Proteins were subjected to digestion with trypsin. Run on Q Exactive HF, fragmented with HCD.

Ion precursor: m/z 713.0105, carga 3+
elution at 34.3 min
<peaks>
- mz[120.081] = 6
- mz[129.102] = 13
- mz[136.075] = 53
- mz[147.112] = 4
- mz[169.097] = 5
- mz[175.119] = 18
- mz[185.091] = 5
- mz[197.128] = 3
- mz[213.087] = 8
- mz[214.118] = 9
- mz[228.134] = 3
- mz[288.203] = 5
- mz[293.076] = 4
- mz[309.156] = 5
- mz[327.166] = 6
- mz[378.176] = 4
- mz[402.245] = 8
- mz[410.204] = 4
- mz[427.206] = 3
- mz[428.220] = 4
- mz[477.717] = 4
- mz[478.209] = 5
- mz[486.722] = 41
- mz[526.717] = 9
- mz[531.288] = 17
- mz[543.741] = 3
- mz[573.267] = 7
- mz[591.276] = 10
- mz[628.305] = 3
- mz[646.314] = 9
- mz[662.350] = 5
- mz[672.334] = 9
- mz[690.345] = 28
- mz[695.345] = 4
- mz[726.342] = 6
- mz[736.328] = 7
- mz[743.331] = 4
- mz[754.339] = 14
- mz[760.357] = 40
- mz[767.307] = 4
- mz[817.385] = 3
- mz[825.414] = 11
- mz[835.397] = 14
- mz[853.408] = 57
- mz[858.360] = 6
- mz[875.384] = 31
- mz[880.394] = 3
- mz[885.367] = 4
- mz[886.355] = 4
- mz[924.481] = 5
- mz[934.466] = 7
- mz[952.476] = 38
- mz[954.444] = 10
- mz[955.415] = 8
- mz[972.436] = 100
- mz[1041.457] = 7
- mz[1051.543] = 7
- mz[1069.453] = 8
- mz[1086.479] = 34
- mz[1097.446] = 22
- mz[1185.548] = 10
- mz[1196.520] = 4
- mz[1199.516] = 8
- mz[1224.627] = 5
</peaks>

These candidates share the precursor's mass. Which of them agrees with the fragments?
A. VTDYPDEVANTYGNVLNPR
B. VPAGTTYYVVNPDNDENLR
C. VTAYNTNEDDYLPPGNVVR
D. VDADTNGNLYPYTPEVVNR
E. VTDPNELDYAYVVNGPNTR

B: VPAGTTYYVVNPDNDENLR. b and y ions that find a matching peak: 1 for A, 17 for B, 1 for C, 1 for D and 1 for E.

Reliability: 0.99
Fragment assignments: y1 at 175.12 | y2 at 288.20 | y3 at 402.25 | y4 at 531.29 | y5 at 646.31 | y6 at 760.36 | y7 at 875.38 | y8 at 972.44 | y8++ at 486.72 | y9 at 1086.48 | y9++ at 543.74 | y10 at 1185.55 | b2 at 197.13 | b7 at 690.35 | b8 at 853.41 | b9 at 952.48 | b10 at 1051.54 | y5-H2O at 628.31 | y6-NH3 at 743.33 | y7-NH3 at 858.36 | y8-NH3 at 955.42 | y8-H2O++ at 477.72 | y8-NH3++ at 478.21 | y9-NH3 at 1069.45 | b7-H2O at 672.33 | b8-H2O at 835.40 | b9-H2O at 934.47 | a7 at 662.35 | a8 at 825.41 | a9 at 924.48 | int PA at 169.10 | int PD-CO at 185.09 | int PD at 213.09 | int VN at 214.12 | int NL at 228.13 | int PAGT at 327.17 | int PAGTTY at 591.28 | Y immonium at 136.08